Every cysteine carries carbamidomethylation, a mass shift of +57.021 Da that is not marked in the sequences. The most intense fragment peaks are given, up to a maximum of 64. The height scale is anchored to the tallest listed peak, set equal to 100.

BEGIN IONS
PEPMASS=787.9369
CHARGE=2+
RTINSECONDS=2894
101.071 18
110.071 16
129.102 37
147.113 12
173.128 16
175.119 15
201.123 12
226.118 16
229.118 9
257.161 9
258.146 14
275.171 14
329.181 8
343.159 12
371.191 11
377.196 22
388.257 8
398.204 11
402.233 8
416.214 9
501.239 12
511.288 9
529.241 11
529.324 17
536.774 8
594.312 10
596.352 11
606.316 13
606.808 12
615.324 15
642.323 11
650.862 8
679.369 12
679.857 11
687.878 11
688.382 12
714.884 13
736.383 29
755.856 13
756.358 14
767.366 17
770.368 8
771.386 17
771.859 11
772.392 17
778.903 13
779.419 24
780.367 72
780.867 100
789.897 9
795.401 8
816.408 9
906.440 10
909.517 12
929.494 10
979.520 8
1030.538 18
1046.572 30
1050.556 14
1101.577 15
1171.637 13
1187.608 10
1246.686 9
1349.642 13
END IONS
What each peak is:
y_1-18 129.102
y_9 1046.572
p-17^2 779.419
imm. Q 101.071
a_2 173.128
imm. H 110.071
b_10 1050.556
y_2-17 258.146
y_2 275.171
b_13^2 714.884
b_2 201.123
y_1 147.113
y_12^2 isotope 688.382
y_8 909.517
y_12-17^2 679.369
y_12^2 687.878
y_5 596.352
b_7^2 398.204
b_11^2 594.312
b_11 1187.608
y_11 1246.686
b_4 416.214
b_5-18 511.288
y_2-18 257.161
b_3 329.181
b_9 979.520
b_7 795.401
y_3 388.257
Peptide call: TVQSIHEAIAHIQK, probability 0.99
Theoretical neutral mass: 1573.8576 Da | Bond coverage: 11 of 13 | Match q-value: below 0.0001 | Protein: Gamma-glutamyl phosphate reductase (proA, A0AAQ0RQF1) | Organism: Bacteroides intestinalis

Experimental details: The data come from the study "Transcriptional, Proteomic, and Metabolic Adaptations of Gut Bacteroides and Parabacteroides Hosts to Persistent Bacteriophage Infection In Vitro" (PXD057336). Cleavage enzyme: trypsin. Recorded with HCD fragmentation (instrument: Orbitrap Exploris 480).